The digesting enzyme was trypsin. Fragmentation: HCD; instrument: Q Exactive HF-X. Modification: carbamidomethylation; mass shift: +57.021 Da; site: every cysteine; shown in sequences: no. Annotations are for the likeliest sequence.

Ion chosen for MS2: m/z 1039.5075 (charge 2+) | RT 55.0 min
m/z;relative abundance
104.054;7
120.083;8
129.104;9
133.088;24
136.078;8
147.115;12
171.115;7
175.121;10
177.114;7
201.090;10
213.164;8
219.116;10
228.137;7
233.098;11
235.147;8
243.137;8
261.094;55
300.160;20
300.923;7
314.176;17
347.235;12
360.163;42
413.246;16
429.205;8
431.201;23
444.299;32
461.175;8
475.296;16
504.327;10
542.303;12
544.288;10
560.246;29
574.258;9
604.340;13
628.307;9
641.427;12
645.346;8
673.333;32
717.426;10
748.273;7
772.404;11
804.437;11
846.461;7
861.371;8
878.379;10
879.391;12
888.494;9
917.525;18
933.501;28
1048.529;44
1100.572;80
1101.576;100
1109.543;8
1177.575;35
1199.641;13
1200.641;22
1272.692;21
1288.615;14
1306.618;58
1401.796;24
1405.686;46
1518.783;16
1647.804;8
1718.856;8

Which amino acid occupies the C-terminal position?
K, lysine.

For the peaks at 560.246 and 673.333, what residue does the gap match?
Here the gap is 113.087, a match for leucine or isoleucine (L/I) with its residue mass of 113.084.

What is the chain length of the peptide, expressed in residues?
The peptide is 18 residues long.

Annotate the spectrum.
* 147.115 = y1
* 347.235 = y3
* 475.296 = y4
* 604.340 = y5
* 717.426 = y6
* 846.461 = y7
* 933.501 = y8
* 1048.529 = y9
* 1177.575 = y10
* 1306.618 = y11
* 1405.686 = y12
* 1518.783 = y13
* 1647.804 = y14
* 1718.856 = y15
* 261.094 = b2
* 360.163 = b3
* 431.201 = b4
* 560.246 = b5
* 673.333 = b6
* 772.404 = b7
* 129.104 = y1-H2O
* 1288.615 = y11-H2O
* 233.098 = a2
* 171.115 = int. VA
* 201.090 = int. AE
* 213.164 = int. LV
* 243.137 = int. EL
* 300.160 = int. EVA
* 314.176 = int. AEL
* 413.246 = int. VAEL
* 429.205 = int. EVAE
* 104.054 = Imm-M

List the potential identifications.
MEVAELVEEN[Deamidated]SELEQSLK
Conf.: 99%